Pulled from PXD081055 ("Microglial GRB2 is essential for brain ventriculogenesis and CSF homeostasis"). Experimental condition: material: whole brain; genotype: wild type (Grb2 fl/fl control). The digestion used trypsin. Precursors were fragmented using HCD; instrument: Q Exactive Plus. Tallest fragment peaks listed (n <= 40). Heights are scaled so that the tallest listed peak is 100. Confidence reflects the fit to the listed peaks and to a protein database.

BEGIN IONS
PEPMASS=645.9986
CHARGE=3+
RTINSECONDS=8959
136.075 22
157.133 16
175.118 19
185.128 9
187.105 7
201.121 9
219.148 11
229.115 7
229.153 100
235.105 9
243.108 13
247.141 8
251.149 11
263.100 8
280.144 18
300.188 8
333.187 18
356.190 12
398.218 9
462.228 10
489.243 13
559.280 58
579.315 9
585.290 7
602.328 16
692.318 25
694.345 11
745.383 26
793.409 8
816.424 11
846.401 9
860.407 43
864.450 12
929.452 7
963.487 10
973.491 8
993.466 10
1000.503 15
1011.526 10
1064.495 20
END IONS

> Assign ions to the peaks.
m/z 559.280: y5
m/z 860.407: y8
m/z 745.383: y7
m/z 175.118: y1
m/z 280.144: y5++
m/z 333.187: y3
m/z 602.328: b5
m/z 243.108: internal-NQ
m/z 489.243: b4
m/z 356.190: internal-NQI
m/z 816.424: b7
m/z 219.148: a2
m/z 963.487: b8
m/z 462.228: y4
m/z 201.121: internal-LD-CO
m/z 235.105: internal-DF-CO
m/z 973.491: y9
m/z 247.141: b2
m/z 263.100: internal-DF
m/z 187.105: internal-VS
m/z 229.115: internal-LD

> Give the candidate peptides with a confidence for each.
FVNQIVDFLDVSPEGTR
Certainty: 0.99

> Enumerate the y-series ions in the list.
y1, y3, y4, y5, y7, y8 and y9.